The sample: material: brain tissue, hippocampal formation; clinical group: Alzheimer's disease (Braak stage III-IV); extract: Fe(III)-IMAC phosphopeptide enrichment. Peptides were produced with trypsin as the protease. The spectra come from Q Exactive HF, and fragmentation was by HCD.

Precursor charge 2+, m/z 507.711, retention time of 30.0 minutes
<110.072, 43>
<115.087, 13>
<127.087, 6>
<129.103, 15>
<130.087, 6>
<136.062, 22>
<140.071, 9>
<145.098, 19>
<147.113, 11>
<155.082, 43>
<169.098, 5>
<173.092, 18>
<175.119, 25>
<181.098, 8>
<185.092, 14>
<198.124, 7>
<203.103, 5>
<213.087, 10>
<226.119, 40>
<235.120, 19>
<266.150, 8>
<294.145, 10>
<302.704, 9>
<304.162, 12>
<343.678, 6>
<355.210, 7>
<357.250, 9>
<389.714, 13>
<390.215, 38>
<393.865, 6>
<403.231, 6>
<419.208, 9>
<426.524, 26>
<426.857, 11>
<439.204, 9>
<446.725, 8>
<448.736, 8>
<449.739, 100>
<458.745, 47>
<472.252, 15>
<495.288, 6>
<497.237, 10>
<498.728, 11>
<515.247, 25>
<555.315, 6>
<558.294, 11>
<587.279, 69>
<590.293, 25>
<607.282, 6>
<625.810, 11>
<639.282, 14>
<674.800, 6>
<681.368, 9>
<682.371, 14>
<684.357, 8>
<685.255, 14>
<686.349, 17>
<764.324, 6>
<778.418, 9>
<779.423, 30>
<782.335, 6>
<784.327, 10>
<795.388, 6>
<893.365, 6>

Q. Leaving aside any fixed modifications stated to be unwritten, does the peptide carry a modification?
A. Yep: phosphorylation on S5.

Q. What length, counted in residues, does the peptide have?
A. 8 residues in total.

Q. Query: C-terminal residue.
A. Arginine, i.e. R.

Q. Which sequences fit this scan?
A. ETVDS(ph)VER (almost certain, 99%)

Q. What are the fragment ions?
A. 175.12 -> y1; 304.16 -> y2; 403.23 -> y3; 685.26 -> y5; 784.33 -> y6; 472.25 -> y4-H3PO4; 587.28 -> y5-H3PO4; 294.15 -> y5-H3PO4²⁺; 686.35 -> y6-H3PO4; 343.68 -> y6-H3PO4²⁺; 213.09 -> b2-H2O; 203.10 -> a2

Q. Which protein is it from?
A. Laminin subunit beta-1 (LAMB1, P07942), residues 1218 to 1225.

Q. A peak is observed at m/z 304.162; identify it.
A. The annotation at m/z 304.162 is y2, which stands for the last 2 residues (ER), charge 1+.

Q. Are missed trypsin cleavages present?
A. None were missed.

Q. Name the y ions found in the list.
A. y1, y2, y3, y5 and y6.